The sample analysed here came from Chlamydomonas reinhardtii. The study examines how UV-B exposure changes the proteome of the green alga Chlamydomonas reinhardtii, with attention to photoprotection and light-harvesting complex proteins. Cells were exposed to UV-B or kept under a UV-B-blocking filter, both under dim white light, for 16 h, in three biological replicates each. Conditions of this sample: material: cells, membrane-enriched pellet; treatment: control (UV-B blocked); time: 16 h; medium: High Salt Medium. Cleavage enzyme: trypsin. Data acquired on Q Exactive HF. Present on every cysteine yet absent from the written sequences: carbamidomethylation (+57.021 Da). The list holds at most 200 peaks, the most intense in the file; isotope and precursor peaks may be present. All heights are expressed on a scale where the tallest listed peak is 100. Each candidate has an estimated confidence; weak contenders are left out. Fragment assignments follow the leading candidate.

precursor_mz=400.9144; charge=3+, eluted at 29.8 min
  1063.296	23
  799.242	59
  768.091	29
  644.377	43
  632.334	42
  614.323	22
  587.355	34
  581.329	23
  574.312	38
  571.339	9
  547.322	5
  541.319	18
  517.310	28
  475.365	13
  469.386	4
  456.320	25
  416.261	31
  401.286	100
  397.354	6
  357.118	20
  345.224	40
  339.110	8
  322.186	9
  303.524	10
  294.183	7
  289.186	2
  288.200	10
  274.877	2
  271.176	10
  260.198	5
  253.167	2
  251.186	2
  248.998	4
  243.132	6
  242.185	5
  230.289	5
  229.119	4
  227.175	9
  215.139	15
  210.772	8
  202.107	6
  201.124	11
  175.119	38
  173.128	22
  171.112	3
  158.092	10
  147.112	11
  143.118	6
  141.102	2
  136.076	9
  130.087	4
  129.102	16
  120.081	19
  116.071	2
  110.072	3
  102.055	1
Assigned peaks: 632.334 = y6 | 345.224 = y3 | 175.119 = y1 | 416.261 = y4 | 517.310 = y5 | 456.320 = b4 | 614.323 = y6-18 | 158.092 = y1-17 | 271.176 = y2-17 | 288.200 = y2 | 242.185 = b2
Call: KLTLIDTAGIR (confidence 99%)
Molecular formula: C53H97N15O16
Mass error: -2.0 ppm
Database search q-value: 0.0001
Source protein: GTPase Der (CHLRE_16g658450v5, A0A2K3CTD6)
Measured neutral mass: 1199.721 Da